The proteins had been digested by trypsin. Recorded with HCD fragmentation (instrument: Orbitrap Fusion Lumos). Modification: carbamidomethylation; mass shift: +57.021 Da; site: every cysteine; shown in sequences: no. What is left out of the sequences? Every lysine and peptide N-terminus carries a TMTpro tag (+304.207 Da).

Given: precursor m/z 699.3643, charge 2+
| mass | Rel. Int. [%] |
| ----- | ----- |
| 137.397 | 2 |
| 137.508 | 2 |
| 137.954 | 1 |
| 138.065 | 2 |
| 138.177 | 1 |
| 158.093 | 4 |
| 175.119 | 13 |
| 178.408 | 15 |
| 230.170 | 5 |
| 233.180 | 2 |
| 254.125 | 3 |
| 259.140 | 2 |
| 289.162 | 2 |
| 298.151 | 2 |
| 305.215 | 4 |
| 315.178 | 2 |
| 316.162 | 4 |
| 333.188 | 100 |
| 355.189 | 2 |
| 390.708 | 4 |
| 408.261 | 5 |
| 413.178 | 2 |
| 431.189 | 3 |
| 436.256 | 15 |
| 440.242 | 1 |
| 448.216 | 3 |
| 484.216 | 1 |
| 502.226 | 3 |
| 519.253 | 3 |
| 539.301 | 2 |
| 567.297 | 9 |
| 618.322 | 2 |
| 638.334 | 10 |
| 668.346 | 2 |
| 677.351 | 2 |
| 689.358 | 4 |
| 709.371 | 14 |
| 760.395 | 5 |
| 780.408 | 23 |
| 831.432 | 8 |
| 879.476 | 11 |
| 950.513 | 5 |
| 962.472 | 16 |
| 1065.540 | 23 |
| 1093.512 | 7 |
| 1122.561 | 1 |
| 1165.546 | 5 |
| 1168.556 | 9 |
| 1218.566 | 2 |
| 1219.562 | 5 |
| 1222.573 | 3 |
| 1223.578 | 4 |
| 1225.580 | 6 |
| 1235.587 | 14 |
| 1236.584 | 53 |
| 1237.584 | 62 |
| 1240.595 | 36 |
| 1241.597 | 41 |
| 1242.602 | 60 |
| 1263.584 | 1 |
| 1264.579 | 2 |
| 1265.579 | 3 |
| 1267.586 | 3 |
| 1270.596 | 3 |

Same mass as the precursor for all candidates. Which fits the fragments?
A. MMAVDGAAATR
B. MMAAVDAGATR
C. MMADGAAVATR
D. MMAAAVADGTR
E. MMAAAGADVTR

MMAAAVADGTR, labeled D.

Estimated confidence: near certain
Assignments: 158.09 = y1-NH3+, 175.12 = y1+, 259.14 = y2-NH3+, 305.22 = tag ion, 315.18 = y3-H2O+, 316.16 = y3-NH3+, 333.19 = y3+, 408.26 = a1+, 431.19 = y4-NH3+, 436.26 = b1+, 448.22 = y4+, 502.23 = y5-NH3+, 519.25 = y5+, 539.30 = a2+, 567.30 = b2+, 618.32 = y6+, 638.33 = b3+, 689.36 = y7+, 709.37 = b4+, 760.40 = y8+, 780.41 = b5+, 831.43 = y9+, 879.48 = b6+, 950.51 = b7+, 962.47 = y10+, 1065.54 = b8+, 1122.56 = b9+